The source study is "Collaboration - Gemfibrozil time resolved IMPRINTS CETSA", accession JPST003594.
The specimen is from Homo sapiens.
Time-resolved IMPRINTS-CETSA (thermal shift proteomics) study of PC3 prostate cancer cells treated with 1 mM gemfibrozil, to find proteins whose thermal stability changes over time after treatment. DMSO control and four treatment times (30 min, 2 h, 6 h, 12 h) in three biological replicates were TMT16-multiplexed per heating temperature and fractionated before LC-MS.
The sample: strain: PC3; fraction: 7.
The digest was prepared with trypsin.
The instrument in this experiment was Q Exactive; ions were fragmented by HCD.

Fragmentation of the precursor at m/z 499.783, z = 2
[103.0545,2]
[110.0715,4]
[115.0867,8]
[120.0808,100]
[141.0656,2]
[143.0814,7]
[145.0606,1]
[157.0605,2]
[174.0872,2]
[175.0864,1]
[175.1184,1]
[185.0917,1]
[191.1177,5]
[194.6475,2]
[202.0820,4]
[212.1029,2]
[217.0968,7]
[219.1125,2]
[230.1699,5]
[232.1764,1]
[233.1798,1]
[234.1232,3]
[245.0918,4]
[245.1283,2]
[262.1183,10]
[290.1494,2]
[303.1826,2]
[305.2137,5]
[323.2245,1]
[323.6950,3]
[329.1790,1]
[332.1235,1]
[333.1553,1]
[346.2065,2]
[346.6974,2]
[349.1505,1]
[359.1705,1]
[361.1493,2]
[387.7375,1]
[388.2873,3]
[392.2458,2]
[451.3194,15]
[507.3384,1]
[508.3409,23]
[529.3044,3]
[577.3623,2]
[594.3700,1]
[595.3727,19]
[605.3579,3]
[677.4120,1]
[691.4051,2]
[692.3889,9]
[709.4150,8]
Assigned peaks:
mz,ion
451.3194,y_1 +K[+304.2071]
508.3409,y_2 +G
595.3727,y_3 +S
709.4150,y_4 +N
143.0814,b_2 +AA
290.1494,b_3 +F
577.3623,y_3-H2O
691.4051,y_4-H2O
692.3889,y_4-NH3
346.2065,y_4-H2O 2+
346.6974,y_4-NH3 2+
115.0867,a_2
145.0606,internal-SG
174.0872,internal-NS-CO
191.1177,internal-AF-CO
202.0820,internal-NS
219.1125,internal-AF
234.1232,internal-FN-CO
262.1183,internal-FN
333.1553,internal-AFN
349.1505,internal-FNS
120.0808,imm. F
305.2137,whole tag
Candidates, best first: {"AAFNSGK[+304.2071]": "95%"}
Molecular formula: C38[13C]7H72N10[15N]2O13
Calculated mass: 997.5517 Da
Share of listed intensity explained: 78%
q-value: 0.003
Organism: Homo sapiens
Observed mass: 997.551 Da